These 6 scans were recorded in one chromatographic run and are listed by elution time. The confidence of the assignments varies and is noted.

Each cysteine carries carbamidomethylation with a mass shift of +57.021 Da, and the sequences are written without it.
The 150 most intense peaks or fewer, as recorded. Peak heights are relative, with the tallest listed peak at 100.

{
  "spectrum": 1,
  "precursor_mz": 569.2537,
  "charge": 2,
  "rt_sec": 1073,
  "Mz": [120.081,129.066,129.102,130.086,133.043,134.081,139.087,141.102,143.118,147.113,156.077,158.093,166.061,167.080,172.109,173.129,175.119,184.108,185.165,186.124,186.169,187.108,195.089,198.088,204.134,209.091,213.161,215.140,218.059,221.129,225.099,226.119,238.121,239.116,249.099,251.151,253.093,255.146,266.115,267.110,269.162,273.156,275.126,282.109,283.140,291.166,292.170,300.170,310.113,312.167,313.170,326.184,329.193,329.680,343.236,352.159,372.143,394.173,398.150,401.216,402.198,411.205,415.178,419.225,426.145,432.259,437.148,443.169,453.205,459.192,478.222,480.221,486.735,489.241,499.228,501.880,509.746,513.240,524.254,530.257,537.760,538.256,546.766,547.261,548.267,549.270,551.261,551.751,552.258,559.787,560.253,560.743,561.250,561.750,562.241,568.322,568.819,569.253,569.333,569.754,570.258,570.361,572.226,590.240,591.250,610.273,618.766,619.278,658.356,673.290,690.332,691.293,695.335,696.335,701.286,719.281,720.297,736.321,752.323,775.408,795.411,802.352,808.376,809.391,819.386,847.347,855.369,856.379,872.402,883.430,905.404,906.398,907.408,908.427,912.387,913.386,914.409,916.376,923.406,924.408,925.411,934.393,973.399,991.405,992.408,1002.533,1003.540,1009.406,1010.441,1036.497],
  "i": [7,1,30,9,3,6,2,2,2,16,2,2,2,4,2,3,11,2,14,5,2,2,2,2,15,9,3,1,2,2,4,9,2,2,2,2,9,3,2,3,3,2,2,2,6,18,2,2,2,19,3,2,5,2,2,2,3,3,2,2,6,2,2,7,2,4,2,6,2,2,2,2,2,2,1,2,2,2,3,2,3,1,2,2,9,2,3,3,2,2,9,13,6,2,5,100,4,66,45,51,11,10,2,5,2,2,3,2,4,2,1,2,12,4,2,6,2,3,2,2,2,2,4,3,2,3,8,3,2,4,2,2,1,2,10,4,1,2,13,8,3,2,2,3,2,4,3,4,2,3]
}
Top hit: KN(-nh3)GCFEQSGK (leaning, 75%)
Ion assignments:
m/z 147.113: y1
m/z 204.134: y2
m/z 291.166: y3
m/z 419.225: y4
m/z 548.267: y5
m/z 695.335: y6
m/z 855.369: y7
m/z 912.387: y8
m/z 1009.406: y9
m/z 226.119: b2
m/z 283.140: b3
m/z 443.169: b4
m/z 590.240: b5
m/z 719.281: b6
m/z 847.347: b7
m/z 129.102: y1-H2O
m/z 130.086: y1-NH3
m/z 186.124: y2-H2O
m/z 187.108: y2-NH3
m/z 273.156: y3-H2O
m/z 401.216: y4-H2O
m/z 402.198: y4-NH3
m/z 530.257: y5-H2O
m/z 209.091: b2-NH3
m/z 266.115: b3-NH3
m/z 426.145: b4-NH3
m/z 572.226: b5-H2O
m/z 255.146: a3
m/z 415.178: a4
m/z 562.241: a5
m/z 560.253: parent-H2O(2+)
m/z 560.743: parent-NH3(2+)
m/z 569.253: parent(2+)
m/z 218.059: internal GC
m/z 437.148: internal CFE
m/z 120.081: F immonium
m/z 133.043: C(cam) immonium
m/z 292.170: y3 isotope
m/z 549.270: y5 isotope
m/z 561.250: parent-NH3(2+) isotope
m/z 561.750: parent-NH3(2+) 2nd isotope
m/z 569.754: parent(2+) isotope
m/z 570.258: parent(2+) 2nd isotope
m/z 696.335: y6 isotope
m/z 856.379: y7 isotope
m/z 913.386: y8 isotope

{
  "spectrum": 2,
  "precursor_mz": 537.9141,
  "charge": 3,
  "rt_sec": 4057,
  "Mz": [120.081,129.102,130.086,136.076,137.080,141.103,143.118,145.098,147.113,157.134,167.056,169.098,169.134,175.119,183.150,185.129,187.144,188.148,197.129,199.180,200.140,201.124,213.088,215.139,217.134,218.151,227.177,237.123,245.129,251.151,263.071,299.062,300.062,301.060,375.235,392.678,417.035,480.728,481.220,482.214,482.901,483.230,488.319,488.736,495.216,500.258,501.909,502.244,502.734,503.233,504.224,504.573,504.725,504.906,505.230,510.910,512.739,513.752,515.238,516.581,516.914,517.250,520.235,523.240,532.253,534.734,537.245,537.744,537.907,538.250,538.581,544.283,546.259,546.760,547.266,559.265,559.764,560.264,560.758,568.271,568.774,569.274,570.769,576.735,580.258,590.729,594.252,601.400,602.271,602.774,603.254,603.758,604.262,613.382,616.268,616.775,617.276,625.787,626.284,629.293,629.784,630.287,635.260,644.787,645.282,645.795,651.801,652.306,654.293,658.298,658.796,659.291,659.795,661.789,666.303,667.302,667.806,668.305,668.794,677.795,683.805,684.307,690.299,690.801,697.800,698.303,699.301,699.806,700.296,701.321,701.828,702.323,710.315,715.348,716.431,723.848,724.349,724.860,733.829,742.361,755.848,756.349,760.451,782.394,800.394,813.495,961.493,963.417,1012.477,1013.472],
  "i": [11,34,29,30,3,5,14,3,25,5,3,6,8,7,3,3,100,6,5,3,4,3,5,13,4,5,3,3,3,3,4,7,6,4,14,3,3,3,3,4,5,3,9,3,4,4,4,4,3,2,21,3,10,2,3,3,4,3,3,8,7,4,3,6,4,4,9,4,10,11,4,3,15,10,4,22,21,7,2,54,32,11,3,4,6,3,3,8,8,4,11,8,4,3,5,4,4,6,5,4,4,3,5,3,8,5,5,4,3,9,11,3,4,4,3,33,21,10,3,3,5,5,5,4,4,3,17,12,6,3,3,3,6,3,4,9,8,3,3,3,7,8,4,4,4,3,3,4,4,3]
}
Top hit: TLM(ox)DPIITEYYAK with a calcium ion in place of two protons (+37.947 Da); the site is not settled (fairly confident, 90%)
Ion assignments:
m/z 147.113: y1
m/z 218.151: y2
m/z 544.283: y4
m/z 568.271: y9(2+)
m/z 625.787: y10(2+)
m/z 699.301: y11(2+)
m/z 755.848: y12(2+)
m/z 215.139: b2
m/z 129.102: y1-H2O
m/z 130.086: y1-NH3
m/z 200.140: y2-H2O
m/z 201.124: y2-NH3
m/z 559.265: y9-H2O(2+)
m/z 667.302: y11-CH4SO(2+)
m/z 690.299: y11-H2O(2+)
m/z 723.848: y12-CH4SO(2+)
m/z 197.129: b2-H2O
m/z 187.144: a2
m/z 516.581: parent-CH4SO(3+)
m/z 495.216: internal IITE(ca)
m/z 136.076: Y immonium
m/z 137.080: Y immonium isotope
m/z 188.148: a2 isotope
m/z 516.914: parent-CH4SO(3+) isotope
m/z 517.250: parent-CH4SO(3+) 2nd isotope
m/z 559.764: y9-H2O(2+) isotope
m/z 560.264: y9-H2O(2+) 2nd isotope
m/z 568.774: y9(2+) isotope
m/z 569.274: y9(2+) 2nd isotope
m/z 626.284: y10(2+) isotope
m/z 667.806: y11-CH4SO(2+) isotope
m/z 668.305: y11-CH4SO(2+) 2nd isotope
m/z 690.801: y11-H2O(2+) isotope
m/z 699.806: y11(2+) isotope
m/z 724.349: y12-CH4SO(2+) isotope
m/z 756.349: y12(2+) isotope

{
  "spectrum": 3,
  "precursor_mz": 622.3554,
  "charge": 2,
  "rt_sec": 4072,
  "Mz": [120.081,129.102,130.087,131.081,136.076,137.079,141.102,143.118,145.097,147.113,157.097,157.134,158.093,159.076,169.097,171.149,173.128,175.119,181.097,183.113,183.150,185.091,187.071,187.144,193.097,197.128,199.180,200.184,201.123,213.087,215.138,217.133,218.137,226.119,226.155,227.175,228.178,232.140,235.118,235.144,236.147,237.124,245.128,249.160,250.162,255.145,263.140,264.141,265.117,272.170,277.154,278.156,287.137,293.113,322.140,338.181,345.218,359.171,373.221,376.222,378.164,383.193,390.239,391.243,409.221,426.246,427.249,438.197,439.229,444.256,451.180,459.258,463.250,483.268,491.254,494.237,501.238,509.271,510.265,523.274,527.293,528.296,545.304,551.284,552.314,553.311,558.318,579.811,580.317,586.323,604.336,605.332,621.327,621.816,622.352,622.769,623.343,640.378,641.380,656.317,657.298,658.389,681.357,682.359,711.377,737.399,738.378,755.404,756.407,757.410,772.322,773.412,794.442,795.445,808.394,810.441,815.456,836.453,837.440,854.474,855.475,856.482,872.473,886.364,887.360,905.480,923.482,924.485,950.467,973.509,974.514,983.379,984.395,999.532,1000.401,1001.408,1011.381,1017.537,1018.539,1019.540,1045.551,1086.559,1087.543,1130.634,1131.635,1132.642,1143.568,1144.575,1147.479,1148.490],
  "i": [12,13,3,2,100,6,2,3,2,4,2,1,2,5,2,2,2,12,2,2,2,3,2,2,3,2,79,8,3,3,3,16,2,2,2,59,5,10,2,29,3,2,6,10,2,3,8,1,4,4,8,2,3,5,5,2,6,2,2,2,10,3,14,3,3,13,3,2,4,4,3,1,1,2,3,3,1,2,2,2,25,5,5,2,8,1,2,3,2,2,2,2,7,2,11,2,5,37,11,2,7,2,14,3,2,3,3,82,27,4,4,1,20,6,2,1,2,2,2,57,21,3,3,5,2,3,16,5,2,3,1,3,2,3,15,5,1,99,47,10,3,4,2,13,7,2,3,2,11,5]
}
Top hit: ILYVDLTAT(-h2o)PR (leaning, 75%) or ILYVDLT(-h2o)ATPR (doubtful, 10%)
Ion assignments for the leading candidate:
m/z 175.119: y1
m/z 272.170: y2
m/z 426.246: y4
m/z 527.293: y5
m/z 640.378: y6
m/z 755.404: y7
m/z 854.474: y8
m/z 1017.537: y9
m/z 509.271: y9(2+)
m/z 227.175: b2
m/z 390.239: b3
m/z 604.336: b5
m/z 158.093: y1-NH3
m/z 255.145: y2-NH3
m/z 338.181: y3-NH3
m/z 409.221: y4-NH3
m/z 510.265: y5-NH3
m/z 737.399: y7-H2O
m/z 738.378: y7-NH3
m/z 837.440: y8-NH3
m/z 999.532: y9-H2O
m/z 586.323: b5-H2O
m/z 199.180: a2
m/z 622.352: parent(2+)
m/z 181.097: internal T(-h2o)P
m/z 187.144: internal LT-CO
m/z 197.128: internal LT-H2O
m/z 215.138: internal LT
m/z 235.144: internal YV-CO
m/z 249.160: internal LY-CO
m/z 263.140: internal YV
m/z 277.154: internal LY
m/z 376.222: internal LYV
m/z 378.164: internal YVD
m/z 491.254: internal LYVD
m/z 136.076: Y immonium
m/z 137.079: Y immonium isotope
m/z 200.184: a2 isotope
m/z 228.178: b2 isotope
m/z 236.147: internal YV-CO isotope
m/z 250.162: internal LY-CO isotope
m/z 264.141: internal YV isotope
m/z 278.156: internal LY isotope
m/z 391.243: b3 isotope
m/z 427.249: y4 isotope
m/z 528.296: y5 isotope
m/z 641.380: y6 isotope
m/z 756.407: y7 isotope
m/z 757.410: y7 2nd isotope
m/z 855.475: y8 isotope
m/z 856.482: y8 2nd isotope
m/z 1018.539: y9 isotope
m/z 1019.540: y9 2nd isotope

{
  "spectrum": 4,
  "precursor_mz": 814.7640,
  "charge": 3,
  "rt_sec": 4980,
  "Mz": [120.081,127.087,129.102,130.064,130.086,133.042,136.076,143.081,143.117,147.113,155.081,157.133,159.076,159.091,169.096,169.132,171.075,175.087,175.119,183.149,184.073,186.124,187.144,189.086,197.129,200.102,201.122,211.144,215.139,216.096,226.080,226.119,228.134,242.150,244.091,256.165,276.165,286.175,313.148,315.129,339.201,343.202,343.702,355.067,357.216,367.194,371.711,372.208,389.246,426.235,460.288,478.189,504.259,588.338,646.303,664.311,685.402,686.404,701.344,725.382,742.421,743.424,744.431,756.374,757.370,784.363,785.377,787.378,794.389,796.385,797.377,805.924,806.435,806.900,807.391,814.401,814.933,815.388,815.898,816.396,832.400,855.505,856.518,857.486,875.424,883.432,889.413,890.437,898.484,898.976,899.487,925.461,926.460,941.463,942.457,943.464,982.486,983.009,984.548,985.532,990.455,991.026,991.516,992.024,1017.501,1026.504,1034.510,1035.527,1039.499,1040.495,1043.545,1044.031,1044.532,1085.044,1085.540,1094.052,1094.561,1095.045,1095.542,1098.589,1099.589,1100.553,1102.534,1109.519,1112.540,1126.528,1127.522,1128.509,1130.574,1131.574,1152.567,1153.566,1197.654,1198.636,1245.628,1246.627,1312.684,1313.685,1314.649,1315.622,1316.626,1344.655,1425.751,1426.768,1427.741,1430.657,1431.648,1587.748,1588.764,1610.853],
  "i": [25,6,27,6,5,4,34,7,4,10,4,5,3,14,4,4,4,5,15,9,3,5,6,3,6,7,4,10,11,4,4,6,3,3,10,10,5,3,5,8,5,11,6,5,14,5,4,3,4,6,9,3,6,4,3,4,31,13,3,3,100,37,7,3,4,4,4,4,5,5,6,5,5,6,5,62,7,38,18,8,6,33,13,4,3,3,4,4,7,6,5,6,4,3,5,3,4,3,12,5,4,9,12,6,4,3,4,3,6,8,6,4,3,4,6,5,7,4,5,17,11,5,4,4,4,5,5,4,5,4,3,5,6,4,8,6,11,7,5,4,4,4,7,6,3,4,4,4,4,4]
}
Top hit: AAITSW(ox)WGKIDVNEIGPQALTR (doubtful, 35%) or AAITSWW(ox)GKIDVNEIGPQALTR (doubtful, 35%)
Ion assignments for the leading candidate:
m/z 175.119: y1
m/z 276.165: y2
m/z 389.246: y3
m/z 460.288: y4
m/z 588.338: y5
m/z 685.402: y6
m/z 343.202: y6(2+)
m/z 742.421: y7
m/z 371.711: y7(2+)
m/z 855.505: y8
m/z 984.548: y9
m/z 1098.589: y10
m/z 1197.654: y11
m/z 1312.684: y12
m/z 1425.751: y13
m/z 1043.545: y18(2+)
m/z 1094.052: y19(2+)
m/z 143.081: b2
m/z 256.165: b3
m/z 357.216: b4
m/z 832.400: b7
m/z 889.413: b8
m/z 1017.501: b9
m/z 1245.628: b11
m/z 794.389: b14(2+)
m/z 186.124: y3-H2O(2+)
m/z 725.382: y7-NH3
m/z 991.026: y17-H2O(2+)
m/z 991.516: y17-NH3(2+)
m/z 1085.044: y19-H2O(2+)
m/z 1085.540: y19-NH3(2+)
m/z 339.201: b4-H2O
m/z 426.235: b5-H2O
m/z 785.377: b14-H2O(2+)
m/z 983.009: b18-H2O(2+)
m/z 127.087: internal GP-CO
m/z 155.081: internal GP
m/z 171.075: internal TS-H2O
m/z 187.144: internal IT-CO
m/z 189.086: internal TS
m/z 197.129: internal IT-H2O
m/z 200.102: internal QA
m/z 215.139: internal IT
m/z 216.096: internal NE-CO
m/z 226.080: internal NE-H2O
m/z 226.119: internal PQ
m/z 244.091: internal NE
m/z 286.175: internal AIT
m/z 159.091: W immonium
m/z 343.702: y6(2+) isotope
m/z 686.404: y6 isotope
m/z 743.424: y7 isotope
m/z 744.431: y7 2nd isotope
m/z 992.024: y17-NH3(2+) isotope
m/z 1094.561: y19(2+) isotope
m/z 1099.589: y10 isotope
m/z 1246.627: b11 isotope
m/z 1313.685: y12 isotope

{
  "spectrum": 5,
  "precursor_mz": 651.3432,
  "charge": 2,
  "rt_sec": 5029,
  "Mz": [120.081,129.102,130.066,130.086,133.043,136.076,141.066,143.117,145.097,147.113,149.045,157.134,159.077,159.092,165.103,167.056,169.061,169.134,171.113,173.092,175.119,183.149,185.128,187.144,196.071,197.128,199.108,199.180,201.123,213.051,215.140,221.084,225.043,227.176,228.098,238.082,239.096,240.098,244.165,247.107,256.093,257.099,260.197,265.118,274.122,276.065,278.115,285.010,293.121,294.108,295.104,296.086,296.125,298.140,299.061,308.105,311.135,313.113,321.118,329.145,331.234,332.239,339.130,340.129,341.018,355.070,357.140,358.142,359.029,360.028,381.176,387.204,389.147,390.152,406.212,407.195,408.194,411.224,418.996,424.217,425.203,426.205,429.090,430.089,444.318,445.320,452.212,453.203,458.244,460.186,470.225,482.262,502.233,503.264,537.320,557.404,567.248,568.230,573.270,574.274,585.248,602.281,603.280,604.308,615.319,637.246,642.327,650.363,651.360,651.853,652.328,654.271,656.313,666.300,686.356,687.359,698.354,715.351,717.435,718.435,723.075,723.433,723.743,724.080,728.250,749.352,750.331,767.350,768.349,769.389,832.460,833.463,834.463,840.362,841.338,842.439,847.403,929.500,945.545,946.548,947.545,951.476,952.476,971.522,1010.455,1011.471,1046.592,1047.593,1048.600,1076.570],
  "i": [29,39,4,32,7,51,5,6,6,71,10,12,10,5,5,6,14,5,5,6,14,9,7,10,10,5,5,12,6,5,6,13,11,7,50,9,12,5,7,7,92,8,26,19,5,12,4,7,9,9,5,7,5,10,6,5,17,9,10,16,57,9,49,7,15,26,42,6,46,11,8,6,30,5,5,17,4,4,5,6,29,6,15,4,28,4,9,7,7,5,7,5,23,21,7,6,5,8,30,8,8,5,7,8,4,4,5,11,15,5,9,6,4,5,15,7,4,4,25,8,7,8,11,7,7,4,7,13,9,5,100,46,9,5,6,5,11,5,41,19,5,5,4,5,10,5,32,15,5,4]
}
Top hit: (+26)-DNTIDCIIAIK (fairly confident, 85%)
Mods: an acetaldehyde adduct on the N-terminus
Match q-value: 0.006
Ion assignments:
m/z 147.113: y1
m/z 260.197: y2
m/z 331.234: y3
m/z 444.318: y4
m/z 557.404: y5
m/z 717.435: y6
m/z 832.460: y7
m/z 945.545: y8
m/z 1046.592: y9
m/z 256.093: b2
m/z 357.140: b3
m/z 470.225: b4
m/z 585.248: b5
m/z 129.102: y1-H2O
m/z 130.086: y1-NH3
m/z 238.082: b2-H2O
m/z 339.130: b3-H2O
m/z 452.212: b4-H2O
m/z 453.203: b4-NH3
m/z 568.230: b5-NH3
m/z 728.250: b6-NH3
m/z 840.362: b7-H2O
m/z 841.338: b7-NH3
m/z 228.098: a2
m/z 329.145: a3
m/z 157.134: internal IA-CO
m/z 185.128: internal IA
m/z 187.144: internal TI-CO
m/z 197.128: internal TI-H2O
m/z 199.180: internal II-CO
m/z 215.140: internal TI
m/z 227.176: internal II
m/z 274.122: internal CI
m/z 276.065: internal DC
m/z 387.204: internal CII
m/z 389.147: internal IDC
m/z 458.244: internal CIIA
m/z 502.233: internal IDCI
m/z 133.043: C(cam) immonium
m/z 257.099: b2 isotope
m/z 332.239: y3 isotope
m/z 358.142: b3 isotope
m/z 390.152: internal IDC isotope
m/z 445.320: y4 isotope
m/z 718.435: y6 isotope
m/z 833.463: y7 isotope
m/z 834.463: y7 2nd isotope
m/z 946.548: y8 isotope
m/z 947.545: y8 2nd isotope
m/z 1047.593: y9 isotope
m/z 1048.600: y9 2nd isotope

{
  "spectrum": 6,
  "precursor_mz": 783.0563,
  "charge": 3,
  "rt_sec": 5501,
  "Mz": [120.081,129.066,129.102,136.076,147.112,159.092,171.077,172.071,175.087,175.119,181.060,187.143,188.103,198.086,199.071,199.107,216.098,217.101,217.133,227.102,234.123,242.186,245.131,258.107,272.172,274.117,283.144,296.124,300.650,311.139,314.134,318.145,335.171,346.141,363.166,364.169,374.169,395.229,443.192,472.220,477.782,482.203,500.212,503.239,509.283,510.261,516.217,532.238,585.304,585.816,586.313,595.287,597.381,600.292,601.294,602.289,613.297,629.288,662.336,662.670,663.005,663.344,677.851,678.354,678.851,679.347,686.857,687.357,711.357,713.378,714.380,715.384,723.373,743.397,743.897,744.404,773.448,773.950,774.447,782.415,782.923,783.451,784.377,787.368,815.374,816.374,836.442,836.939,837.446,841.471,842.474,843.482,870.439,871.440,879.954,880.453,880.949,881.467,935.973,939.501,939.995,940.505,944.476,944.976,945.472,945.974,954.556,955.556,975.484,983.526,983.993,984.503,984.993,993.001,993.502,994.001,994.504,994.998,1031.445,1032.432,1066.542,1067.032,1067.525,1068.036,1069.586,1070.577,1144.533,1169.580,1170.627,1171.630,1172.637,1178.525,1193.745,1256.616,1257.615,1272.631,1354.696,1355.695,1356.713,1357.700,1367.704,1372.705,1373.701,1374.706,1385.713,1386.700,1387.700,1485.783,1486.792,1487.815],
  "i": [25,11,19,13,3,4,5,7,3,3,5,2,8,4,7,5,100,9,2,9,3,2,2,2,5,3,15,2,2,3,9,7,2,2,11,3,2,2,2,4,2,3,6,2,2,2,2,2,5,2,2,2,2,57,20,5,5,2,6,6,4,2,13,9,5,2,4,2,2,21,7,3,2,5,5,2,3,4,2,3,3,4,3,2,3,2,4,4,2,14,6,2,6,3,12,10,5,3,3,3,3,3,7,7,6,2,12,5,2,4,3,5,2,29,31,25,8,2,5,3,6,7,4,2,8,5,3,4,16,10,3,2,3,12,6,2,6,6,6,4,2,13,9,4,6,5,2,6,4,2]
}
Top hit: no reliable match

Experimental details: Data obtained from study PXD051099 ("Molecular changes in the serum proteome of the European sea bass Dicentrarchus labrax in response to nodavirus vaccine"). Organism(s): Dicentrarchus labrax. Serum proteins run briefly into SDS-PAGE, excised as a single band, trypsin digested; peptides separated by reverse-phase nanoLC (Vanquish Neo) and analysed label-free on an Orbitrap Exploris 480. Digestion protease: trypsin. Mass spectrometer: Orbitrap Exploris 480.